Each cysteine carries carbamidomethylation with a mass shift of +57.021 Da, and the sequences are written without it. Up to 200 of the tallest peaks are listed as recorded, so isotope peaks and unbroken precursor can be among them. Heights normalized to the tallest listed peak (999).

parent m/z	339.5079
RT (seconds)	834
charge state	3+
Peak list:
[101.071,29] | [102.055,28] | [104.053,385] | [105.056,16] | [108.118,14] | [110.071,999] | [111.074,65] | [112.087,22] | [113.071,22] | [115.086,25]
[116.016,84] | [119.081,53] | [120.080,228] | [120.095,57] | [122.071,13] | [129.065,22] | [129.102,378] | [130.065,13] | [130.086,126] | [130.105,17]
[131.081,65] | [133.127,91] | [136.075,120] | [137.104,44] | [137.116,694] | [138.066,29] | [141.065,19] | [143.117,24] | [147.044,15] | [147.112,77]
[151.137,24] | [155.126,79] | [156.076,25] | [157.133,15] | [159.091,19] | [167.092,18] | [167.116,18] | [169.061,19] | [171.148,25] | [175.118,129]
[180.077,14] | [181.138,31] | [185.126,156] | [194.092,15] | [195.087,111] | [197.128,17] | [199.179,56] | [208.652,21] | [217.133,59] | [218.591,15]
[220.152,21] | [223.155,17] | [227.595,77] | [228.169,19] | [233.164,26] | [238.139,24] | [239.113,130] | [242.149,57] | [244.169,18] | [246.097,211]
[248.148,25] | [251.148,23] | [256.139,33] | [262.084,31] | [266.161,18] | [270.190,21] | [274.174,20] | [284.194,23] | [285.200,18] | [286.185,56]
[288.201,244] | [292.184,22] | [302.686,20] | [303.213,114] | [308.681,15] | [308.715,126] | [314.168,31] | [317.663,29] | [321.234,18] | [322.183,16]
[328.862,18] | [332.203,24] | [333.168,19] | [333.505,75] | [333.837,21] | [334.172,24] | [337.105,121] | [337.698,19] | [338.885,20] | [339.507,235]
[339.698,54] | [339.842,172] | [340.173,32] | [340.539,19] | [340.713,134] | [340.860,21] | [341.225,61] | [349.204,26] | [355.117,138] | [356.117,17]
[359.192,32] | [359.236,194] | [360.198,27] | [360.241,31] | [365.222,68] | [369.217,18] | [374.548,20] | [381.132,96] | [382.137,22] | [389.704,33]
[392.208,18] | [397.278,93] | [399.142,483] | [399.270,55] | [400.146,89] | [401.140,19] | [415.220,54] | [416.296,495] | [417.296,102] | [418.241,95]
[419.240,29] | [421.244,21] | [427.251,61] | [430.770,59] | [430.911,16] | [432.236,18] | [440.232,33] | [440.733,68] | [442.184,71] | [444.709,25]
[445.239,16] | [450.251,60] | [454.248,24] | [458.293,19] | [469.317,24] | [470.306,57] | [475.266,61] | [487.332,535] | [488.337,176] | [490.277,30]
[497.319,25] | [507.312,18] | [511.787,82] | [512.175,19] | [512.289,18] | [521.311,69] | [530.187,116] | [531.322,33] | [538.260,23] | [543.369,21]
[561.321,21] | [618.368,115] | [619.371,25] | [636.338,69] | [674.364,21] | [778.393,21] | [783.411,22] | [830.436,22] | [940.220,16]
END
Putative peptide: HTCMALRK (confidence 99%)
Formula: C41H73N15O11S2; Monoisotopic mass: 1015.5055 Da; Precursor error: -3.6 ppm; Explained intensity: 49%; Protein: DDB1- and CUL4-associated factor 1 (DCAF1, Q9Y4B6); Organism: Homo sapiens; Precursor neutral mass: 1015.502 Da
Peak labels: 104.05: imm M, 105.06: imm M 13C, 110.07: imm H, 111.07: imm H 13C, 112.09: imm R-NH3, 129.10: y1-H2O, 130.09: y1-NH3, 130.11: y1-H2O 13C, 147.11: y1, 157.13: internal AL-CO, 185.13: internal AL, 208.65: y3²⁺, 239.11: b2, 244.17: y4²⁺, 262.08: internal TC, 270.19: internal LR, 285.20: y2-H2O, 286.19: y2-NH3, 303.21: y2, 333.51: precursor-H2O³⁺, 333.84: precursor-H2O³⁺ 13C, 334.17: precursor-H2O³⁺ 13C2, 339.51: precursor³⁺, 339.84: precursor³⁺ 13C, 341.23: internal ALR, 381.13: b3-H2O, 382.14: b3-H2O 13C, 389.70: y6²⁺, 399.14: b3, 399.27: y3-NH3, 400.15: b3 13C, 416.30: y3, 417.30: y3 13C, 440.23: y7²⁺, 470.31: y4-NH3, 487.33: y4, 488.34: y4 13C, 512.18: b4-H2O, 530.19: b4, 618.37: y5, 619.37: y5 13C, 778.39: y6

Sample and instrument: organism=Homo sapiens. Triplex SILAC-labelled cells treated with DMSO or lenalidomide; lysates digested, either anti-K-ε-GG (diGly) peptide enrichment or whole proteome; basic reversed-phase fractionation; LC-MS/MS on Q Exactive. The sample: extract: whole proteome; method: triplex SILAC (light/medium/heavy), basic reversed-phase fractionation, Q Exactive; silac mix: light lenalidomide 1 uM, medium lenalidomide 10 uM, heavy DMSO; fraction: 22. The proteins underwent trypsin digestion. MS2 fragmentation method: HCD.